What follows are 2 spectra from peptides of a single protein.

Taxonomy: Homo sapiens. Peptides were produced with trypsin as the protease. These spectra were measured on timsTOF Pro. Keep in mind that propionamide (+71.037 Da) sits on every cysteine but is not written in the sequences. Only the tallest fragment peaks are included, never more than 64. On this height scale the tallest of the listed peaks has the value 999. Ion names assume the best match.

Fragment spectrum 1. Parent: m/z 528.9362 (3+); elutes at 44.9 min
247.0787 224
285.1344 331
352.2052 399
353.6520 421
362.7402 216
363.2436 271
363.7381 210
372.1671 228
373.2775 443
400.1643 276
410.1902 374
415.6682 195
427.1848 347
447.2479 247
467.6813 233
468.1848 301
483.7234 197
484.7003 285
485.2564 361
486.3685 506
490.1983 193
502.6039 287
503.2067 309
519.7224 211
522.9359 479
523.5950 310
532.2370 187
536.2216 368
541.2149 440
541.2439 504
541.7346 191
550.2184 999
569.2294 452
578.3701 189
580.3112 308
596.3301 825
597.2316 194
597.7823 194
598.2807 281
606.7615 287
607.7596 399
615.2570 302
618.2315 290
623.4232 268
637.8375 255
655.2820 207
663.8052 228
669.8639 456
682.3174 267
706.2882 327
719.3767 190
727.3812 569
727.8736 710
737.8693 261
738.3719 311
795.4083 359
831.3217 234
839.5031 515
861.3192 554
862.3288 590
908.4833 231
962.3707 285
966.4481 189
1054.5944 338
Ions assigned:
* 550.2184 = b9^2
* 596.3301 = y10^2
* 862.3288 = b7 13C
* 727.3812 = y12^2
* 861.3192 = b7
* 839.5031 = y7
* 486.3685 = y4
* 522.9359 = parent-18^3
* 669.8639 = y11^2
* 373.2775 = y3
* 541.2149 = b9-18^2
* 485.2564 = y12^3
* 1054.5944 = y9
* 468.1848 = internal HSQD
* 618.2315 = b5
* 606.7615 = b10^2
* 962.3707 = b8
* 400.1643 = internal DFH
* 623.4232 = y5
* 372.1671 = internal FHS
* 247.0787 = b2
* 362.7402 = y6^2
Interpretation: MDFHSQDTHLILK (0.99)

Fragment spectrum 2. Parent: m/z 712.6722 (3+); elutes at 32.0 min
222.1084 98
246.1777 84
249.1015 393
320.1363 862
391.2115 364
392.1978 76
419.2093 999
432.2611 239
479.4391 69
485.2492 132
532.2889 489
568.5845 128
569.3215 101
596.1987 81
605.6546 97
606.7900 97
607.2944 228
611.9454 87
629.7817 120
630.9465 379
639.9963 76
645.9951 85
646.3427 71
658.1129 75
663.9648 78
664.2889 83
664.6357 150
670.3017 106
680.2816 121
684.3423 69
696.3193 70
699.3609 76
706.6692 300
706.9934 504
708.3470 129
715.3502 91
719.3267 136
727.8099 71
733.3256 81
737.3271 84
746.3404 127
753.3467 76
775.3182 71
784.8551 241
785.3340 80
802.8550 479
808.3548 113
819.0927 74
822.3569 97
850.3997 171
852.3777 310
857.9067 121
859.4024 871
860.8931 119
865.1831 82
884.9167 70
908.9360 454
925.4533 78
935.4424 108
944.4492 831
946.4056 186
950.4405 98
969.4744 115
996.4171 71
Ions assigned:
* 419.2093 = b4
* 859.4024 = y13^2
* 320.1363 = b3
* 944.4492 = y15^2
* 706.9934 = parent-17^3
* 532.2889 = b5
* 802.8550 = y12^2
* 908.9360 = y14^2
* 249.1015 = b2
* 391.2115 = a4
* 706.6692 = parent-18^3
* 432.2611 = y3
* 850.3997 = y13-18^2
* 485.2492 = y7^2
* 969.4744 = y7
* 935.4424 = y15-18^2
* 569.3215 = y4
* 606.7900 = y9^2
* 246.1777 = y2
* 737.3271 = y11-17^2
* 646.3427 = b6
Interpretation: (pyro)-QHAVINYDQDRDEHWVK (0.99)

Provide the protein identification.
Centrosomal protein of 170 kDa protein B (CEP170B, Q9Y4F5).